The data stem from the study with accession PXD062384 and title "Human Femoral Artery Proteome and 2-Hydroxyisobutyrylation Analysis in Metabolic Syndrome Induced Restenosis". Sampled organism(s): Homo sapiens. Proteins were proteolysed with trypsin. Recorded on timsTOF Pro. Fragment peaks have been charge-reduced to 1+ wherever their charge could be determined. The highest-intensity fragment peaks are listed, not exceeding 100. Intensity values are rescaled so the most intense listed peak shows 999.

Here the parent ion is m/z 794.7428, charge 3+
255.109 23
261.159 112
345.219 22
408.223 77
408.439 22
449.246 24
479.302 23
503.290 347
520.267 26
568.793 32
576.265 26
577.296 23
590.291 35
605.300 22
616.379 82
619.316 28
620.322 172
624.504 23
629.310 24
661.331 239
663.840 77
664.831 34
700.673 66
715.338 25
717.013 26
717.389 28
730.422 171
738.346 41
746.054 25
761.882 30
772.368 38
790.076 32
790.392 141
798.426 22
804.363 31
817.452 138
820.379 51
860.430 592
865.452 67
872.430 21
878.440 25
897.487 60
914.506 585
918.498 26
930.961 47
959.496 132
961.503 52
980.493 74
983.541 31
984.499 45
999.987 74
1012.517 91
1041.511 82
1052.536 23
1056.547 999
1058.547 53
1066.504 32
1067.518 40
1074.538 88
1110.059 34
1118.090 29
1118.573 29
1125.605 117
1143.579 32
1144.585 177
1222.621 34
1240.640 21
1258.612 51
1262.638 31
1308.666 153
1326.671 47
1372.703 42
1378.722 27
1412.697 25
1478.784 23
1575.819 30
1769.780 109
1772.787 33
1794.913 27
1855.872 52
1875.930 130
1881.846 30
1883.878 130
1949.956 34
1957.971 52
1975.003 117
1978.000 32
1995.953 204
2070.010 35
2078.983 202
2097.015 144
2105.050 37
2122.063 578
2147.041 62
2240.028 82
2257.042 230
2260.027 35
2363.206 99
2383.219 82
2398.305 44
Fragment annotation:
- 590.291: y5
- 661.331: y6
- 860.430: y8
- 959.496: y9
- 1056.547: y10
- 1143.579: y11
- 629.310: y12++
- 1875.930: y17
- 1975.003: y18
- 2122.063: y19
- 1118.090: y20++
- 261.159: b2
- 408.223: b3
- 865.452: b7
- 1012.517: b8
- 1125.605: b9
- 620.322: b10++
- 1326.671: b11
- 663.840: b11++
- 1118.573: b20++
- 772.368: y7-NH3
- 520.267: y10-NH3++
- 872.430: y16-NH3++
- 1957.971: y18-NH3
- 2105.050: y19-NH3
- 1052.536: y19-H2O++
- 1222.621: b10-NH3
- 1308.666: b11-H2O
- 1575.819: b14-H2O
- 2147.041: b19-H2O
- 1074.538: b19-NH3++
- 1110.059: b20-NH3++
Ranking:
- FLFVDKN(+0.98)FINSPVAQADWAAK: 98%
Mods: deamidation on N7
Chemical formula: C113H164N26O31
Explained intensity: 47%
Cleavages seen: 14 of 20
Order taken from the database: D5-N7, A14-Q15, D17-A20